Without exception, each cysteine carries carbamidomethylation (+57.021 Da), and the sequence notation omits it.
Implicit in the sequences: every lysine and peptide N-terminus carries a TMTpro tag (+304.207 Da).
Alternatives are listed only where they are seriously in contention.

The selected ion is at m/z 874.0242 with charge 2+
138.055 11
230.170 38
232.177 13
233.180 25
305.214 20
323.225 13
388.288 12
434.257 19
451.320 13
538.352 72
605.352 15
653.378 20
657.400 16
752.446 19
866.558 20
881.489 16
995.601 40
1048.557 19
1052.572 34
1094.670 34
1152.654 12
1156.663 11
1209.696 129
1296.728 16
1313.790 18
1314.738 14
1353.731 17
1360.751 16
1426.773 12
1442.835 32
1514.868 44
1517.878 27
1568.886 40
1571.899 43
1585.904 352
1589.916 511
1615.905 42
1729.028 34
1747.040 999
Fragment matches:
* 305.214 = whole tag
* 434.257 = b1
* 451.320 = y1
* 538.352 = y2
* 605.352 = b5²⁺
* 653.378 = y3
* 657.400 = y6²⁺
* 752.446 = y4
* 866.558 = b2
* 881.489 = y5
* 995.601 = b3
* 1094.670 = b4
* 1209.696 = b5
* 1296.728 = b6
* 1313.790 = y6
* 1747.040 = prec
Best hit: EKEVDSK
Match probability: 99%
Modified residues: only the fixed ones
Chemical formula: C58[13C]21H134N12[15N]6O24
Error: -0.4 ppm
Backbone bonds with an ion: 6 of 6
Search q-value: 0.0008
From protein: Phosphofurin acidic cluster sorting protein 1 (Pacs1, O88588)
Measured neutral mass: 1746.034 Da
Order not shown by the fragments: none

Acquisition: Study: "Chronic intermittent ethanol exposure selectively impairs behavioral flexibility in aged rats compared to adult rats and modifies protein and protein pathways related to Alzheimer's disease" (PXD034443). In terms of species, the sample is from Rattus norvegicus. Experimental condition: material: hippocampus; time: aged (70 weeks old at start); tmt mix: ethanol gavage and water gavage rats; fraction: 23. Digestion was done with trypsin. Spectra were acquired on Q Exactive HF.